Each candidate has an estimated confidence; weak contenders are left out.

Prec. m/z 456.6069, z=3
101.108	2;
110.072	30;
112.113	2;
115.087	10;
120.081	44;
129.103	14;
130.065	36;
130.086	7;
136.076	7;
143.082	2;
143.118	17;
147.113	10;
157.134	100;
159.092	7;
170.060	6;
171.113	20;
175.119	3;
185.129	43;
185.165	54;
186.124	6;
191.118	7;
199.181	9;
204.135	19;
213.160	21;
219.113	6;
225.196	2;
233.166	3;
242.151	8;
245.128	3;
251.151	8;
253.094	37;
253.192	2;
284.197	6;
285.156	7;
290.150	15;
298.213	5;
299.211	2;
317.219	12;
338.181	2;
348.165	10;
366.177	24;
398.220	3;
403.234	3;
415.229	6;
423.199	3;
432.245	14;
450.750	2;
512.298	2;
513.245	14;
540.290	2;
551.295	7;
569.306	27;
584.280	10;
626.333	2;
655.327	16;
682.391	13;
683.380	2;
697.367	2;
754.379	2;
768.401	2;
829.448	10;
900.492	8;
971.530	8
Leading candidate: ALLVAAFIHDIGK
Reliability: 65%
Alternatives: ALLVAAFLHDIGK - 30%
Neutral mass: 1366.799 Da
Marked peaks (best match): 147.113 -> y1 +K, 204.135 -> y2 +G, 317.219 -> y3 +I, 432.245 -> y4 +D, 569.306 -> y5 +H, 285.156 -> y5^2+, 682.391 -> y6 +I, 829.448 -> y7 +F, 415.229 -> y7^2+, 900.492 -> y8 +A, 450.750 -> y8^2+, 971.530 -> y9 +A, 185.129 -> b2 +AL, 298.213 -> b3 +L, 129.103 -> y1-H2O, 130.086 -> y1-NH3, 186.124 -> y2-H2O, 551.295 -> y5-H2O, 157.134 -> a2, 115.087 -> int AA-CO, 143.082 -> int AA, 143.118 -> int VA-CO, 171.113 -> int VA, 185.165 -> int LV-CO, 191.118 -> int AF-CO, 213.160 -> int LV, 219.113 -> int AF, 242.151 -> int VAA, 251.151 -> int IH, 253.094 -> int HD, 284.197 -> int LVA, 290.150 -> int AAF, 366.177 -> int IHD, 398.220 -> int FIH, 403.234 -> int AAFI, 423.199 -> int HDIG, 513.245 -> int FIHD, 101.108 -> imm(K), 110.072 -> imm(H), 120.081 -> imm(F)

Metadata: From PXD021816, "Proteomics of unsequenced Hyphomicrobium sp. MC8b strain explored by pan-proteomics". The biological source of the sample is Hyphomicrobium sp. MC8b. Proteins were cut into peptides with trypsin. Measurements were performed with Q Exactive HF as the instrument.